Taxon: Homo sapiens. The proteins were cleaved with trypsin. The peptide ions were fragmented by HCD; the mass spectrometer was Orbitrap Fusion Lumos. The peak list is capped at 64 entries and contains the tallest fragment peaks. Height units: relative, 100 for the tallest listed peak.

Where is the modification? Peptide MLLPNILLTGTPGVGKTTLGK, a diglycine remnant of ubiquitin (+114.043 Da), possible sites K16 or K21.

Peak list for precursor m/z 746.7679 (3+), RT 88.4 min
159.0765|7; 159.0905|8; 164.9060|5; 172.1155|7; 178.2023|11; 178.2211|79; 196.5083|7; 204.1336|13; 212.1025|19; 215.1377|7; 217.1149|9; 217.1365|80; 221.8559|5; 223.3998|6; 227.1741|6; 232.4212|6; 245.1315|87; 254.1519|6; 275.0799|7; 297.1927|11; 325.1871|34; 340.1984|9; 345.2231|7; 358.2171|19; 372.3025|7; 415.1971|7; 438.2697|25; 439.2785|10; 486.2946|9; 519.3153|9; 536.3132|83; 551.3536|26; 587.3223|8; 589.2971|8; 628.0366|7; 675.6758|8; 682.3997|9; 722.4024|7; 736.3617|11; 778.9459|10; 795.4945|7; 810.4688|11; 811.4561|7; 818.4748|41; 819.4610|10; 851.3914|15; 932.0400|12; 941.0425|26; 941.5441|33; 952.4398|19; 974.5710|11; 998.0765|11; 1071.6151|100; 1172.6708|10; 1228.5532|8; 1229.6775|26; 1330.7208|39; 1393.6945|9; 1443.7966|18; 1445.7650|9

K16, not K21, is consistent with y2 at 204.1336 and y5 at 519.3153. The modified site is K16, giving MLLPNILLTGTPGVGK[GG]TTLGK.

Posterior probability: 99%
Peak assignments:
- internal-TG, 159.0765
- y2, 204.1336
- internal-PN, 212.1025
- internal-LT, 215.1377
- a2, 217.1365
- internal-LL, 227.1741
- b2, 245.1315
- internal-PGV, 254.1519
- internal-LPN, 325.1871
- b3, 358.2171
- internal-LLPN, 438.2697
- y5, 519.3153
- y10++, 536.3132
- internal-PNILL, 551.3536
- b6, 682.3997
- y14++, 722.4024
- y15++, 778.9459
- b7, 795.4945
- y7, 818.4748
- y18-H2O++, 932.0400
- y18++, 941.0425
- y18++ M+1, 941.5441
- y9, 974.5710
- y10, 1071.6151
- y11, 1172.6708
- y12, 1229.6775
- y13, 1330.7208
- y14, 1443.7966